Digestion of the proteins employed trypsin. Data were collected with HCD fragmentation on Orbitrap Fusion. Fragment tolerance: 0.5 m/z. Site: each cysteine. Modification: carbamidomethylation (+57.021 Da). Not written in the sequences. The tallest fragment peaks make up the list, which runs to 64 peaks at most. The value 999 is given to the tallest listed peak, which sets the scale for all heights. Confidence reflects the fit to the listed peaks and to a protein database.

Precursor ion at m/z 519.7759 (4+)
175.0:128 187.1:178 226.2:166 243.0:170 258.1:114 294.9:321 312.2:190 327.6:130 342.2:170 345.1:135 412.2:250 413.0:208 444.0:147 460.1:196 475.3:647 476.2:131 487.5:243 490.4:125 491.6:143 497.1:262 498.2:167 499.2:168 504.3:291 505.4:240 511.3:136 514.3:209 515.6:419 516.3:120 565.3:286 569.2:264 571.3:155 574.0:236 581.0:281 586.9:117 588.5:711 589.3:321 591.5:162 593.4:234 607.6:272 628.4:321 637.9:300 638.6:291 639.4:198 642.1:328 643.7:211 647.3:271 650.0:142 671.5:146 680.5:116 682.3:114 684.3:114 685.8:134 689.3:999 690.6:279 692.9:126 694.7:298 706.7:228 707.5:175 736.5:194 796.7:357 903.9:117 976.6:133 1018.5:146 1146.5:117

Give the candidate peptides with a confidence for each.
KKPKAEGYAEGDLTLYHR
Chance of being right: 99%

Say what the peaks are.
ion	m/z
y5	689.3
y4	588.5
y3	475.3
parent-H2O++++	515.6
y4++	294.9
b12++	637.9
b13++	694.7
y16+++	607.6
b9++	487.5
y2	312.2
y4-NH3 or b11-H2O++	571.3
y3 iso1	476.2
y1	175.0
b6	682.3

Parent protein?
pre-rRNA 2'-O-ribose RNA methyltransferase FTSJ3 (FTSJ3, Q8IY81), residues 234 to 251.

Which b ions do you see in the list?
b6, b9, b12 and b13.

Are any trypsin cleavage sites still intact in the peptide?
2; cleavage was missed after K1 and K4.